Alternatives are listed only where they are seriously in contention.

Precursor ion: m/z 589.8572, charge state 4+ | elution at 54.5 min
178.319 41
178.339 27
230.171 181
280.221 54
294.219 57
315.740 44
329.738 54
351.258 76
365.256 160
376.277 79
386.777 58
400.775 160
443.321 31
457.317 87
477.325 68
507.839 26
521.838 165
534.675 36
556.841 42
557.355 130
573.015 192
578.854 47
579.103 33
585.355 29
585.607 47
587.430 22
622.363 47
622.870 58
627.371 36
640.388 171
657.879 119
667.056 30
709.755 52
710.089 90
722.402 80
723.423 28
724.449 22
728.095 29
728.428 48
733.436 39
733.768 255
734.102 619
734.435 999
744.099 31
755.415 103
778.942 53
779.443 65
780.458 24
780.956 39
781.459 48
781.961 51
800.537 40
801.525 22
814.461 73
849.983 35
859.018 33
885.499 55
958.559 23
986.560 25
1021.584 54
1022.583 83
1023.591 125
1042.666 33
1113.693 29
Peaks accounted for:
376.277,y1
477.325,y2
640.388,y3
755.415,y4
556.841,y5^2
622.363,y6^2
657.879,y7^2
722.402,y8^2
778.942,y9^2
814.461,y10^2
849.983,y11^2
885.499,y12^2
587.430,b1
294.219,b1^2
329.738,b2^2
365.256,b3^2
800.537,b4
400.775,b4^2
457.317,b5^2
1042.666,b6
521.838,b6^2
557.355,b7^2
534.675,b9^3
859.018,b10^2
573.015,b10^3
627.371,b11^3
585.355,precursor-H2O^4
585.607,precursor-NH3^4
230.171,tag ion
622.870,y6^2+i
779.443,y9^2+i
Sequence: [TMT6plex]-K[TMT6plex]AAALEAMK[TMT6plex]DYTK[TMT6plex] (prob. 0.99)
Molecular formula: C95[13C]16H186N20[15N]4O28S
Monoisotopic mass: 2355.4007 Da
Precursor error: -0.4 ppm
Explained intensity: 44%
Backbone bonds with an ion: 12 of 12
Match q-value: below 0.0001
Species: Homo sapiens
Observed mass: 2355.400 Da
Order taken from the database: none

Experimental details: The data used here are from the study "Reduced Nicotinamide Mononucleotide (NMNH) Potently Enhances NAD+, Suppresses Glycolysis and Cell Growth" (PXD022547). The sample analysed here came from Homo sapiens. Protease: trypsin. Mass spectrometer: Orbitrap Fusion Lumos. Fragmentation method: HCD.